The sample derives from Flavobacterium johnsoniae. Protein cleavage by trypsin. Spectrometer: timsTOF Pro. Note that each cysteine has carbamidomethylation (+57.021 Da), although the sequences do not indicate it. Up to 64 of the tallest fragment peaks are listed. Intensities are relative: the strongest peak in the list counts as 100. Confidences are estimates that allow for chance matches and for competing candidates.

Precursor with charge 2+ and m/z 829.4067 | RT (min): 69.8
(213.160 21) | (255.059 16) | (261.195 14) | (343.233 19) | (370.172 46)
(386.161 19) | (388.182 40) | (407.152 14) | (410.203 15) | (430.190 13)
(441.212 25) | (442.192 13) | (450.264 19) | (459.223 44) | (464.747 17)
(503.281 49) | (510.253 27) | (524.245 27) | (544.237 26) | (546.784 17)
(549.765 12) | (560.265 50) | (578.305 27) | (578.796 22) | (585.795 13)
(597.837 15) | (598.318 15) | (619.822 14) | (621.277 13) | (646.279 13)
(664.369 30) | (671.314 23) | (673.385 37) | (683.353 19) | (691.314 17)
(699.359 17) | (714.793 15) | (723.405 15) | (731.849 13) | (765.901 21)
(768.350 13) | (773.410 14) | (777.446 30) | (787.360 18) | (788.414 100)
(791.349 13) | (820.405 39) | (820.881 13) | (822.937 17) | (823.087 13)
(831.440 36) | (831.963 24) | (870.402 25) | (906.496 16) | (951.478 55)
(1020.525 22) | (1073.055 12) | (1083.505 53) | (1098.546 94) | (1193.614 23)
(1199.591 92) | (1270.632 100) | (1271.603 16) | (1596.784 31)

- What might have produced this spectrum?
  NTTAATFYDGLENLK
Est. probability: 99%
Runners-up: none

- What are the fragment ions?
  - b4-H2O, 370.172
- b4, 388.182
- b5-H2O, 441.212
- b5-NH3, 442.192
- b5, 459.223
- y4, 503.281
- b6, 560.265
- y6, 673.385
- y7, 788.414
- precursor-H2O++, 820.405
- b8, 870.402
- y8, 951.478
- y9, 1098.546
- y10, 1199.591
- y11, 1270.632

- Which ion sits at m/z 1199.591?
  That peak, m/z 1199.591, is y10: the last 10 residues (TFYDGLENLK), charge 1+.

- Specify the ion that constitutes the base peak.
  What appears at m/z 788.414 is y7, namely the last 7 residues (DGLENLK), charge 1+.

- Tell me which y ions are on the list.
  y4, y6, y7, y8, y9, y10 and y11.

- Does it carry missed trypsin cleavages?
  No.